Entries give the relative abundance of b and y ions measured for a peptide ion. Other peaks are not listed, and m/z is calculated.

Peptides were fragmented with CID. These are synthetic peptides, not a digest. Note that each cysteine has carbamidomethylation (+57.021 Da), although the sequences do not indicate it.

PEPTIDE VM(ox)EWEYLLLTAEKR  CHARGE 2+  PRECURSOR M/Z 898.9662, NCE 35
303.21 285 y2
376.15 143 b3
432.26 143 y3
503.29 214 y4
562.23 143 b4
604.34 928 y5
691.28 143 b5
711.39 357 y11++
717.43 999 y6
775.91 428 y12++
830.51 999 y7
849.43 285 y13++
854.34 143 b6
943.59 642 y8
967.42 214 b7
1080.51 285 b8
1106.66 999 y9
1193.59 214 b9
1235.70 642 y10
1421.78 285 y11
1550.82 285 y12

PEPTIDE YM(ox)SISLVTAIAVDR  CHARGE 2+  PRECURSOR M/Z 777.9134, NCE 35
290.15 100 y2
311.11 150 b2
389.21 150 y3
398.14 80 b3
460.25 539 y4
479.29 20 y9++
511.22 110 b4
522.81 10 y10++
573.34 300 y5
579.35 40 y11++
598.25 50 b5
622.86 10 y12++
644.37 310 y6
696.38 30 y13++
711.34 130 b6
745.42 999 y7
810.41 90 b7
844.49 629 y8
911.45 90 b8
957.57 250 y9
982.49 130 b9
1044.60 889 y10
1095.58 150 b10
1157.69 120 y11
1166.61 90 b11
1244.72 669 y12
1265.68 90 b12
1380.71 50 b13
1391.76 20 y13

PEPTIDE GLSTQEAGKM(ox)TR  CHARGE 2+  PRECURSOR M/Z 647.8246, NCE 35
258.14 20 b3
276.17 20 y2
359.19 30 b4
423.20 40 y3
468.73 30 y8++
487.25 30 b5
519.26 70 y9++
551.30 40 y4
560.77 20 b11++
562.77 150 y10++
608.32 100 y5
616.29 999 b6
619.31 30 y11++
679.36 100 y6
687.33 10 b7
744.35 30 b8
808.40 130 y7
872.45 30 b9
936.46 40 y8
1037.50 10 y9
1120.53 20 b11
1124.54 10 y10

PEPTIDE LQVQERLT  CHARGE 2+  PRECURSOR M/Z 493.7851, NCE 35
233.15 30 y2
242.15 529 b2
341.22 170 b3
373.21 30 y6++
377.71 120 b6++
389.25 70 y3
434.26 559 b7++
437.24 120 y7++
469.28 60 b4
518.29 140 y4
598.32 40 b5
646.35 410 y5
745.42 999 y6
754.42 90 b6
867.50 60 b7

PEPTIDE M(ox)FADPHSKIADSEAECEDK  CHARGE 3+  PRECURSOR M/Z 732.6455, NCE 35
262.14 30 y2
295.11 100 b2
358.15 10 b6++
366.15 90 b3
376.15 30 y6++
391.18 20 y3
401.66 20 b7++
440.67 10 y7++
465.71 70 b8++
481.18 280 b4
484.19 20 y8++
522.25 130 b9++
541.70 20 y9++
551.21 110 y4
557.77 220 b10++
577.22 20 y10++
578.23 20 b5
615.28 180 b11++
658.80 100 b12++
680.26 120 y5
697.81 90 y12++
715.29 270 b6
723.32 400 b13++
741.32 30 y13++
751.29 250 y6
758.84 50 b14++
802.32 30 b7
809.85 40 y14++
823.36 110 b15++
858.38 999 y15++
880.34 100 y7
903.38 40 b16++
915.89 150 y16++
930.41 20 b8
951.41 350 y17++
967.37 250 y8
1024.95 110 y18++
1043.50 10 b9
1082.39 200 y9
1114.54 20 b10
1153.43 150 y10
1266.52 40 y11

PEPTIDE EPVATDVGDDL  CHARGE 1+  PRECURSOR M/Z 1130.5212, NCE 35
362.16 17 y3
397.21 34 b4
419.18 51 y4
498.26 152 b5
518.25 339 y5
613.28 254 b6
633.27 423 y6
712.35 914 b7
734.32 626 y7
769.37 288 b8
805.36 999 y8
884.40 576 b9
904.43 152 y9
999.43 948 b10
1001.48 119 y10

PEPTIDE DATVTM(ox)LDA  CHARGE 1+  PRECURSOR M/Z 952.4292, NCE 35
465.20 110 y4
488.24 30 b5
566.25 579 y5
635.27 250 b6
665.32 140 y6
748.35 909 b7
766.37 280 y7
837.40 20 y8
863.38 999 b8

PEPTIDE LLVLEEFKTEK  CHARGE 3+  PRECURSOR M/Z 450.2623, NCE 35
227.18 120 b2
326.24 10 b3
326.69 20 y5++
391.21 10 y6++
512.27 150 y8++
561.81 999 y9++
618.35 80 y10++

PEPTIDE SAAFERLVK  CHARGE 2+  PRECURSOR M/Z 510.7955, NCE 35
147.11 50 y1
159.08 90 b2
230.11 130 b3
246.18 70 y2
331.67 30 b6++
359.27 70 y3
377.18 30 b4
388.21 120 b7++
396.24 280 y6++
431.76 839 y7++
437.74 60 b8++
467.28 210 y8++
515.37 160 y4
644.41 410 y5
662.33 140 b6
775.41 360 b7
791.48 410 y6
862.51 400 y7
874.48 999 b8